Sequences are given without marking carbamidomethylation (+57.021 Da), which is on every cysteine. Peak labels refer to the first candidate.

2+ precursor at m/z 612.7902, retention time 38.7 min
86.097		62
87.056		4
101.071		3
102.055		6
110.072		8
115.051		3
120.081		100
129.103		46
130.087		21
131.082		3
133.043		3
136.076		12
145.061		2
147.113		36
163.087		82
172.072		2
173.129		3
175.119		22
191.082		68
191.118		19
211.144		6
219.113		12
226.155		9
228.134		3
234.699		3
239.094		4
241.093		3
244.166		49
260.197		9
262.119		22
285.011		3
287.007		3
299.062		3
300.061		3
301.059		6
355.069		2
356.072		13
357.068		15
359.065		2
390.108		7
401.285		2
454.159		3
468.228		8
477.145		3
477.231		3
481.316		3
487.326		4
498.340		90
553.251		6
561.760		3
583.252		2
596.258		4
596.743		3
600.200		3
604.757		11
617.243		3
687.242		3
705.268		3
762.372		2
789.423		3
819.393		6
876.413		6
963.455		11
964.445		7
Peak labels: {"147.113": "y1 +K", "260.197": "y2 +I", "487.326": "y4 +NL", "762.372": "y6 +CD", "819.393": "y7 +G", "876.413": "y8 +G", "963.455": "y9 +S", "191.082": "b1 +(+43.01)-F", "262.119": "b2 +A", "129.103": "y1-H2O", "130.087": "y1-NH3", "163.087": "a1", "115.051": "int GG", "145.061": "int SG", "228.134": "int NL", "390.108": "int CDN", "86.097": "immonium L/I", "87.056": "immonium N", "120.081": "immonium F", "133.043": "immonium C(cam)"}
Matches:
1. (+43.01)-FASGGCDNLIK (prob. 99%)
Modifications: carbamylation on the N-terminus; Chemical formula: C51H81N15O18S; Share of listed intensity explained: 57%; Cleavages seen: 8 of 10; Protein match: Protein SEC13 homolog (SEC13, P55735); Position in protein: 182-192; Order not fixed by the main ion series: C6-D7, N8-L9

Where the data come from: Sample species: Homo sapiens. Recorded for this sample: material: lung tissue; clinical group: lung squamous cell carcinoma tumor; method: label-free LC-MS/MS, Q Exactive, basic reversed-phase fractionation; fraction: bRPLC fraction 10. Enzymatic digestion was performed using trypsin. Fragmentation method: HCD.